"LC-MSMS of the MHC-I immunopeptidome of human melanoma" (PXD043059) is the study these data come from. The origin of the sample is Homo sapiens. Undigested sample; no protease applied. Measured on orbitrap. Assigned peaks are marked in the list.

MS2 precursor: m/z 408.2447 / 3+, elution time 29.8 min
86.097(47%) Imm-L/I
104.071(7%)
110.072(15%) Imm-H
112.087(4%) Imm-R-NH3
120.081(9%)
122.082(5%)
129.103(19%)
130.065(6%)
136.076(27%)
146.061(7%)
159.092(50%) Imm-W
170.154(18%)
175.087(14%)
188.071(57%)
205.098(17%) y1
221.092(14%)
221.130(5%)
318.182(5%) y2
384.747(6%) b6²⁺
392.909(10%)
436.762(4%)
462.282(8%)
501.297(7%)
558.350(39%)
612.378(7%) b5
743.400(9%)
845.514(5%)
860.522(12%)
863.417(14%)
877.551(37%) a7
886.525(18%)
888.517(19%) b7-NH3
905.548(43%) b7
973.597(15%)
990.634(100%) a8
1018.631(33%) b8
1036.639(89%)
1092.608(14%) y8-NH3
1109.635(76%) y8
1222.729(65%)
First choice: IVRKDRHLW (high)
Monoisotopic mass: 1221.7095 Da; Precursor error: +2.3 ppm; Matched intensity: 50%; Cleavages seen: 5 of 8; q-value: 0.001; Protein match: Abnormal spindle-like microcephaly-associated protein (ASPM, Q8IZT6); Species: Homo sapiens; Neutral mass: 1221.712 Da; Residues whose order the peaks leave open: V2-D5